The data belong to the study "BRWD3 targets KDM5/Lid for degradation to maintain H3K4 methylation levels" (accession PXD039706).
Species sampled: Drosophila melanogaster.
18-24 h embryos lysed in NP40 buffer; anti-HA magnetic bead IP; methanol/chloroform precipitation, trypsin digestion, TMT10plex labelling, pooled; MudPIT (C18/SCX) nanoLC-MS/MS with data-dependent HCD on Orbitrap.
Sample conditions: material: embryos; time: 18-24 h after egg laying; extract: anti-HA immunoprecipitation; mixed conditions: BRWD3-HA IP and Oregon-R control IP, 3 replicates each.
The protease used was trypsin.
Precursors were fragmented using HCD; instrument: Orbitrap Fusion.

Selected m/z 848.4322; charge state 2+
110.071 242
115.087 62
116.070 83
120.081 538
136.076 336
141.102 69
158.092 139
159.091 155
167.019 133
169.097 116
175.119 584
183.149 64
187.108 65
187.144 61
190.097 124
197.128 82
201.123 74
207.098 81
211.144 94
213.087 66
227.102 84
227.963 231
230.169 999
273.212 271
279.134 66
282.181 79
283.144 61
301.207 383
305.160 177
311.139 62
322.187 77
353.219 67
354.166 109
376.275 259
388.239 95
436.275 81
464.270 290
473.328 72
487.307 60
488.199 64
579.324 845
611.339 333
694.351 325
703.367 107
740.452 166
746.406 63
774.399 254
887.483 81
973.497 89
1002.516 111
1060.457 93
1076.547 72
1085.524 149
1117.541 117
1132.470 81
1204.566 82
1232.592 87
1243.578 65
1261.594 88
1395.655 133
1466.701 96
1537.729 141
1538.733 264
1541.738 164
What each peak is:
- 120.081: F immonium
- 136.076: Y immonium
- 158.092: y1-NH3
- 175.119: y1
- 230.169: cleaved tag
- 273.212: a1
- 283.144: int(YF-CO)
- 301.207: b1
- 305.160: y2-NH3
- 311.139: int(YF)
- 322.187: y2
- 436.275: a2
- 464.270: b2
- 579.324: y5
- 611.339: b3
- 694.351: y6
- 746.406: a4
- 774.399: b4
- 887.483: b5
- 1002.516: b6
- 1085.524: y9
- 1117.541: b7
- 1204.566: b8
- 1232.592: y10
- 1243.578: b9-H2O
- 1261.594: b9
- 1395.655: y11
Putative IDs:
#1 (tmt)-AYFYLDDSGIFR [very high, 99%]
Calculated mass: 1694.8507 Da | Error: -0.5 ppm | Share of listed intensity explained: 63% | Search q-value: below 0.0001